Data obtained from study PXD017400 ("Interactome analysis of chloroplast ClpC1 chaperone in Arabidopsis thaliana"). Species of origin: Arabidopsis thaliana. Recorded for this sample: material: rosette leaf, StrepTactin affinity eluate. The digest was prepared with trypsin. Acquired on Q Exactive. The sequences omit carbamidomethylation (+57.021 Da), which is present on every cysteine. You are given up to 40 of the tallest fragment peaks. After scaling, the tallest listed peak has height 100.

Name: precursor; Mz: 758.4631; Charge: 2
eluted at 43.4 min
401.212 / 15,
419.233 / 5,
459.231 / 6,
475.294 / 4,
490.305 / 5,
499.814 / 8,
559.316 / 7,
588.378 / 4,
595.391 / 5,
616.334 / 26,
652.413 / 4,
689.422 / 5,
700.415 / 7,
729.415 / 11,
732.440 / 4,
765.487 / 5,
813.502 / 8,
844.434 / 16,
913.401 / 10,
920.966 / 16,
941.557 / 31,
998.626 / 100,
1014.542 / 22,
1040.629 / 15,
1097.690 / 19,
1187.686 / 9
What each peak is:
| m/z | ion |
|---|---|
| 401.212 | b4-H2O |
| 419.233 | b4 |
| 475.294 | y5 |
| 499.814 | y10^2 |
| 588.378 | y6 |
| 689.422 | y7 |
| 998.626 | y10 |
| 1097.690 | y11 |
Sequence: FASIVPVLTLAGISK (90%)
Modified residues: none
Calculated monoisotopic mass: 1514.9072 Da
Precursor error: +2.9 ppm
Order taken from the database: F1-I4, P6-L8, A11-K15
Further peaks fit a co-eluting peptide: DLTFVQLNQLIGR [z=2] - y6 700.415, y7 813.502, y8 941.557, y9 1040.629, y10 1187.686